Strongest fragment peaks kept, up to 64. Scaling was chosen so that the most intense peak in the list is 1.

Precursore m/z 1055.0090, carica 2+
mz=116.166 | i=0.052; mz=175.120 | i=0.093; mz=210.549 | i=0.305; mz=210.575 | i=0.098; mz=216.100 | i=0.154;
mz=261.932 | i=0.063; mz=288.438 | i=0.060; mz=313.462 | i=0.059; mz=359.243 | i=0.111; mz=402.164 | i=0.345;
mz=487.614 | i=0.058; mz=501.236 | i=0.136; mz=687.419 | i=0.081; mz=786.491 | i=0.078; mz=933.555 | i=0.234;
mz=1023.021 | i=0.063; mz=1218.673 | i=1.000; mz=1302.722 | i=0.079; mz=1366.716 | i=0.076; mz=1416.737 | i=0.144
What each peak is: 175.120 (y1 +R), 359.243 (y3 +AL), 687.419 (y6 +NTL), 786.491 (y7 +V), 933.555 (y8 +F), 1218.673 (y11 +PGM), 216.100 (b2 +TN), 402.164 (b4 +AD), 501.236 (b5 +V), 1416.737 (y13-CH4SO), 1023.021 (precursor-CH4SO(2+))
Rank 1: TNADVQDM[Oxidation]PGMFVNTLALR [99%]
Mods: oxidation on M8
Elemental formula: C89H145N25O30S2
Monoisotopic mass: 2108.0031 Da
Mass error: +0.2 ppm
Taxon: Bacillus subtilis
Residues whose order the peaks leave open: T1-N2, A3-D4, Q6-M8, P9-M11, N14-L16, A17-L18

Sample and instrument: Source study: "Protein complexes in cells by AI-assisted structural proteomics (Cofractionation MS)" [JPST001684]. Sample from Bacillus subtilis subsp. subtilis str. 168. Recorded for this sample: strain: 168. The digestion used trypsin. The instrument was Q Exactive.